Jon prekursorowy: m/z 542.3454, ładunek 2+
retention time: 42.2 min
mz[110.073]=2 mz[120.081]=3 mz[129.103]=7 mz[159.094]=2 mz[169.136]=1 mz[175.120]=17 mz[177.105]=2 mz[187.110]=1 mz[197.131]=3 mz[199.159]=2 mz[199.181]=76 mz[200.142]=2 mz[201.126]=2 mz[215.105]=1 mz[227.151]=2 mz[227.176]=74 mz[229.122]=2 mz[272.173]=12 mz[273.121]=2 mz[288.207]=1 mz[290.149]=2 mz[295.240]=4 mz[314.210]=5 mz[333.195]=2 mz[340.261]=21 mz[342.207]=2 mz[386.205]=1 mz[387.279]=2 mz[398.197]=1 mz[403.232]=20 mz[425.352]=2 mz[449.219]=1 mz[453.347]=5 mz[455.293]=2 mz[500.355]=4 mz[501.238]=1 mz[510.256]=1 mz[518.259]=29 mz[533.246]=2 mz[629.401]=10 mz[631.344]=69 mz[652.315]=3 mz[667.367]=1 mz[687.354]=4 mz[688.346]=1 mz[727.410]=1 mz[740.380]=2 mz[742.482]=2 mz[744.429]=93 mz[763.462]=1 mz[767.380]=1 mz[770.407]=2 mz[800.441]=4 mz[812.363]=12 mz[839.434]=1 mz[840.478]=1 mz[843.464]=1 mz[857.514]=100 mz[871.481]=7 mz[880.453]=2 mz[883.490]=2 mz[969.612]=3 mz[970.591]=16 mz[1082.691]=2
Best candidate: LLILLDLDR - confident, 99%
Modifications: none
Molecular formula: C50H90N12O14
Theoretical neutral mass: 1082.6699 Da
Error: +5.8 ppm
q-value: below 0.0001
Source protein: Chemotaxis protein CheW (cheW-2, Q72AT6)
Species: Nitratidesulfovibrio vulgaris
Neutral mass: 1082.676 Da
Peak identities: y7 = 857.514 | y6 = 744.429 | a2 = 199.181 | b2 = 227.176 | y5 = 631.344 | y4 = 518.259 | b3 = 340.261 | y3 = 403.232 | y1 = 175.120 | y8 = 970.591 | b4 = 453.347 | a4 = 425.352 | int(LLD) = 342.207 | y2-NH3 = 273.121 | y2 = 290.149 | y4-NH3 = 501.238 | y3-NH3 = 386.205

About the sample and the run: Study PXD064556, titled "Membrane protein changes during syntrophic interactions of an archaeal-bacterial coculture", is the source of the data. Species in the dataset: Nitratidesulfovibrio vulgaris str. Hildenborough and Methanococcus maripaludis S2. Sample conditions: material: whole cells; medium: CCMA medium, anaerobic, 37 °C; time: stationary phase. Enzyme: trypsin. Precursors were fragmented using HCD; instrument: Orbitrap Exploris 480.